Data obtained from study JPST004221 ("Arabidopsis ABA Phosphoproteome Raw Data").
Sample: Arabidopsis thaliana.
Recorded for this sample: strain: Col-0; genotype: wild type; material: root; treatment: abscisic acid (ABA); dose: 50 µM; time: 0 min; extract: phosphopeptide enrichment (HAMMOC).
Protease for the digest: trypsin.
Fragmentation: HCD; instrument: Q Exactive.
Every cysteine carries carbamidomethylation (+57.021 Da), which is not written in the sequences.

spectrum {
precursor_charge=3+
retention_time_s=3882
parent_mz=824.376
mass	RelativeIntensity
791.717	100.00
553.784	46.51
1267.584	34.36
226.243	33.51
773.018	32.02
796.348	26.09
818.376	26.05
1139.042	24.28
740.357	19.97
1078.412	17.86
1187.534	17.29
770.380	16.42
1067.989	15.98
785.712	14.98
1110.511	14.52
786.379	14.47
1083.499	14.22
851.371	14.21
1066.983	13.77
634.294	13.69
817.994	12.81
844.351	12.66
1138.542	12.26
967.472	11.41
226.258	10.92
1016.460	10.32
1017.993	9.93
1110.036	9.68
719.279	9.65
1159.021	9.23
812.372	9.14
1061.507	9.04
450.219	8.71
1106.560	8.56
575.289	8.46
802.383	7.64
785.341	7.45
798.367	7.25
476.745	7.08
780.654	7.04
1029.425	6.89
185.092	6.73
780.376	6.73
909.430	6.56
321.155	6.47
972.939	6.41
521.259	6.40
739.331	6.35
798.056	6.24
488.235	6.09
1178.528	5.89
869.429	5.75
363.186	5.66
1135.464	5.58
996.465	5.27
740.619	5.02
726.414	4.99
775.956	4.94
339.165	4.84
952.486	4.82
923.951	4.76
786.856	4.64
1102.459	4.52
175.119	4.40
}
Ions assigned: 363.186 y3; 450.219 y4; 521.259 y5; 739.331 y7; 796.348 y8; 909.430 y9; 996.465 y10; 1083.499 y11; 1267.584 y13; 634.294 y13²⁺; 851.371 y17²⁺; 972.939 y19²⁺; 1016.460 y20²⁺; 1066.983 y21²⁺; 1159.021 y23²⁺; 773.018 y23³⁺; 1187.534 y24²⁺; 339.165 b4; 770.380 b8; 802.383 y17-H3PO4²⁺; 923.951 y19-H3PO4²⁺; 967.472 y20-H3PO4²⁺; 1017.993 y21-H3PO4²⁺; 1061.507 y22-H3PO4²⁺; 1110.036 y23-H3PO4²⁺; 1138.542 y24-H3PO4²⁺; 1178.528 y24-H2O²⁺; 321.155 b4-H2O; 1106.560 b12-H3PO4; 553.784 b12-H3PO4²⁺; 791.717 prec-H3PO4³⁺; 818.376 prec-H2O³⁺; 185.092 internal PS; 1139.042 y24-H3PO4²⁺ isotope
Rank 1: PGPSTSSRPGLS(ph)PSSSIGSMASSEK
Certainty: 99%
Competing matches: none found
Mods: phosphorylation on S12 | Matched intensity: 65% | Precursor neutral mass: 2470.106 Da | Order taken from the database: P3-S4, S7-R8, P9-S12, P13-S14, S19-M20, S23-K25